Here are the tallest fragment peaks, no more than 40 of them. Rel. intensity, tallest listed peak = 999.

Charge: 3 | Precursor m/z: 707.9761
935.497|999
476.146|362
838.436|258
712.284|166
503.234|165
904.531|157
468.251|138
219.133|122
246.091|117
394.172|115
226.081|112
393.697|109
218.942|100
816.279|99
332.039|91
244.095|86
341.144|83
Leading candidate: MNDDPDQQNEPPNGHITSL (fairly confident)
PTMs: none
Intensity explained: 74%
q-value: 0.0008
Source protein: N-terminal acetyltransferase A complex catalytic subunit ARD1 (ARD1, P07347)
Location: 100-118
Residues whose order the peaks leave open: M1-N2, P5-Q7, Q8-E10, P12-T17, S18-L19
Annotation:
y2	219.133
internal-DQ	244.095
b2	246.091
internal-PDQ	341.144
y9++	468.251
b4	476.146
internal-PPNGH	503.234
b7	816.279
y8	838.436
y9	935.497

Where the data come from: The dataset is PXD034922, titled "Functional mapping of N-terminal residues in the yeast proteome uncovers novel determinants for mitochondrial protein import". The sample comes from Saccharomyces cerevisiae. Conditions of this sample: strain: BY4741; material: cells; genotype: ARD1-protein A tagged; treatment: bait Ard1p (NatA); extract: IgG affinity purification of translating ribosomes (sel-TRAP). Proteins were proteolysed with trypsin. Fragment spectra were generated by HCD and measured on Q Exactive.